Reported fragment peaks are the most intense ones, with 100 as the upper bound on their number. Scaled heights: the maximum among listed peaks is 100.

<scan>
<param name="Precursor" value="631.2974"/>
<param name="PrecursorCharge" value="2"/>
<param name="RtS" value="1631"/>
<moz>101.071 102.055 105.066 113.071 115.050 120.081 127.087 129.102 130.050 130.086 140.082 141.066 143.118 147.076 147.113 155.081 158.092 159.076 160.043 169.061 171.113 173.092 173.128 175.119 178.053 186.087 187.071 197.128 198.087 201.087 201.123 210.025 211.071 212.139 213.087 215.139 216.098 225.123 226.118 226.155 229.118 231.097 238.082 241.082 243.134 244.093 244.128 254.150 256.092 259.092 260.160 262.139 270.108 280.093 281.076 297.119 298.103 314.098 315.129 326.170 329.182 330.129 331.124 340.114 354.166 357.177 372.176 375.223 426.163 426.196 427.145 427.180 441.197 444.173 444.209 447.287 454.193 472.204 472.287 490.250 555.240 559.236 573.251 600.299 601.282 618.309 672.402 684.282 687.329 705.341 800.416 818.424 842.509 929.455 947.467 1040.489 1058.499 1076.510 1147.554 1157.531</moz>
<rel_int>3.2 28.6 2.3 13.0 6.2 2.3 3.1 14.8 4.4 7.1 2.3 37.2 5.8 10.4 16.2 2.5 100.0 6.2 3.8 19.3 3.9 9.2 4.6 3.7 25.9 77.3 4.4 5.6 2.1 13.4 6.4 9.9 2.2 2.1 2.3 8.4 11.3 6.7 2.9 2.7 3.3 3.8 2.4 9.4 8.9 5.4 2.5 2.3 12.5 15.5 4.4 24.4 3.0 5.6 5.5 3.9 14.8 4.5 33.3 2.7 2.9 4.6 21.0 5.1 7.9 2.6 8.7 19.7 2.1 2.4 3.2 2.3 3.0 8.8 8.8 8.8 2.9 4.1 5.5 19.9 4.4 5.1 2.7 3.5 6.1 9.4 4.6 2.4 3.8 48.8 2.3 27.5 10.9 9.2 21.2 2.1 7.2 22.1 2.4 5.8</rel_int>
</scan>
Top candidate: NAEELSQDLDK
Assignment confidence: confident
PTMs: none; Calculated monoisotopic mass: 1260.5834 Da; Mass error: -2.5 ppm; Matched intensity: 73%; Backbone bonds with an ion: 10 of 10; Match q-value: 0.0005; Observed mass: 1260.580 Da; Order not fixed by the main ion series: none
Peak identities: 101.071 Q immonium, 102.055 E immonium, 129.102 y1-H2O, 130.086 y1-NH3, 147.113 y1, 158.092 a2, 169.061 b2-NH3, 173.092 int AE-CO, 173.128 int LS-CO, 186.087 b2, 198.087 int SQ-H2O, 201.087 int AE, 201.123 int LS, 215.139 int EL-CO, 216.098 int SQ, 225.123 int EL-H2O, 229.118 int DL, 231.097 int EE-CO, 241.082 int EE-H2O, 243.134 int EL, 244.093 int QD, 244.128 y2-H2O, 259.092 int EE, 262.139 y2, 297.119 b3-H2O, 298.103 b3-NH3, 315.129 b3, 329.182 int LSQ, 330.129 int AEE, 331.124 int SQD, 354.166 int EEL-H2O, 357.177 int QDL, 372.176 int EEL, 375.223 y3, 426.163 b4-H2O, 427.145 b4-NH3, 444.173 b4, 444.209 int LSQD, 472.204 int QDLD, 490.250 y4, 600.299 y5-H2O, 601.282 y5-NH3, 618.309 y5, 687.329 y6-H2O, 705.341 y6, 800.416 y7-H2O, 818.424 y7, 929.455 y8-H2O, 947.467 y8, 1058.499 y9-H2O, 1076.510 y9, 1147.554 y10

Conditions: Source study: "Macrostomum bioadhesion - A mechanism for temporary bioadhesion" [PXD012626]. Source species: Macrostomum lignano. Peptides were generated by digestion with trypsin. Spectra were recorded on Q Exactive using HCD fragmentation.